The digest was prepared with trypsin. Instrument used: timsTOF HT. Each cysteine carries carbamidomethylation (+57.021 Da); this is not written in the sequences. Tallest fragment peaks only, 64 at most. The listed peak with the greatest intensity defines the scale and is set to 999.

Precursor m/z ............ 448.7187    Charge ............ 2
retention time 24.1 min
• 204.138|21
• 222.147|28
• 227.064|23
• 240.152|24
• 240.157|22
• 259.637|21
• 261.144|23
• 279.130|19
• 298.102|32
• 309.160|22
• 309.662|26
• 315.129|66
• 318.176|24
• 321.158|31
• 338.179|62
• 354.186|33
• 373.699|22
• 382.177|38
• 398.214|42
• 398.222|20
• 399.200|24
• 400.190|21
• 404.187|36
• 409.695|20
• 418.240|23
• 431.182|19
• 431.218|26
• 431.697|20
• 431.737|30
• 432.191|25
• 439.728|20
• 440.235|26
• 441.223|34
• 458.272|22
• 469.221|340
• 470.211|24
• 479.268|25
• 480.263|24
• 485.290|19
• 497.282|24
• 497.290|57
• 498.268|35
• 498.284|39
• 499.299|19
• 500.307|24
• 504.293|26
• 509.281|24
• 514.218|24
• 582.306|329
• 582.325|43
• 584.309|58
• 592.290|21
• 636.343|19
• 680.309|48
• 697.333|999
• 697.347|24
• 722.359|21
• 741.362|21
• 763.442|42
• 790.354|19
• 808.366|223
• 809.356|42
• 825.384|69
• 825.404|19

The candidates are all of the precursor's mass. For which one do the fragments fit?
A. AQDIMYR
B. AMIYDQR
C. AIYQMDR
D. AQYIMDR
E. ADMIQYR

A, AQDIMYR.

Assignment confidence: firm
Ion assignments: b3-NH3 = 298.102 | b3 = 315.129 | y2-NH3 = 321.158 | y2 = 338.179 | y6-H2O^2 = 404.187 | y3 = 469.221 | y4 = 582.306 | y5-NH3 = 680.309 | y5 = 697.333 | y6-NH3 = 808.366 | y6 = 825.384